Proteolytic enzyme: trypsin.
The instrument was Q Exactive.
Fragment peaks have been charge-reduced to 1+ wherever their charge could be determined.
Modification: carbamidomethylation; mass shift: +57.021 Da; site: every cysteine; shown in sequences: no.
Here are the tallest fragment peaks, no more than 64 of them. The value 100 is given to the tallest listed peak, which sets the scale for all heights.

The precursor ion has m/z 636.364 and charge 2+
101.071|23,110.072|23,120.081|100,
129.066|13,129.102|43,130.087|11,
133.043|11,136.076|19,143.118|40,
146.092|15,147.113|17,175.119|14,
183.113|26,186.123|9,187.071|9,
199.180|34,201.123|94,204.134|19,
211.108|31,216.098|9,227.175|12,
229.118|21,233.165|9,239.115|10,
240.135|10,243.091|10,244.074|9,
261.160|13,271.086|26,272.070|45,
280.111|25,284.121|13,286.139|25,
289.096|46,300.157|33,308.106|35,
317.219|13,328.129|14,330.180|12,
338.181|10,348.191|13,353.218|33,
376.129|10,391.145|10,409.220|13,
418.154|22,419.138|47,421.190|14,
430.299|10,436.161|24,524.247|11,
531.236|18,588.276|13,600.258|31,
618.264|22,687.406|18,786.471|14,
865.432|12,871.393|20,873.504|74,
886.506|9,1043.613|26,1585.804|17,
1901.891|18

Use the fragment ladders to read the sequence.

A precursor at m/z 636.364 with charge 2+ means a neutral mass of 1270.713 Da.

In the y series, reading runs from the C-terminus and begins at water plus a proton (19.018):
y1 147.113: +128.095 = K
y2 204.134: +57.021 = G
y3 317.219: +113.085 = L/I
y4 430.299: +113.080 = L/I
y6 687.406: +257.107 = a gap (could be A + W, or E + Q, in either order)
y7 786.471: +99.065 = V
y8 873.504: +87.033 = S
y10 1043.613: +170.109 = a gap (could be A + V, or G + L/I, in either order)
Remaining mass between the last y ion and MH+: 228.11 = a gap (could be D + L/I, or E + V, or M + P, in either order)

b ladder, read from the N-terminal end, beginning with a proton (1.007):
b2 229.118: +228.111 = a gap (could be D + L/I, or E + V, or M + P, in either order)
b3 286.139: +57.021 = G

Joining the ladders at b 286.139 and y 873.504: 113.09 = L/I

What the steps support is <gap 228.111>GLSV<gap 257.107>LLGK; they leave the rest open. Any L could be I.

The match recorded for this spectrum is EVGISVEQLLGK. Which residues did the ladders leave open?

The gap of 228.111 is EV, calculated 228.111.
The gap of 257.107 is EQ, calculated 257.101.
Calculated mass 1270.713 Da; observed 1270.713 Da.

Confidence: 99%
Identified fragments:
| m/z | ion |
|---|---|
| 101.07 | imm(Q) |
| 129.10 | y(1)-H2O |
| 130.09 | y(1)-NH3 |
| 147.11 | y(1) |
| 186.12 | y(2)-H2O |
| 201.12 | a(2) |
| 204.13 | y(2) |
| 211.11 | b(2)-H2O |
| 229.12 | b(2) |
| 286.14 | b(3) |
| 317.22 | y(3) |
| 430.30 | y(4) |
| 687.41 | y(6) |
| 786.47 | y(7) |
| 873.50 | y(8) |
| 1043.61 | y(10) |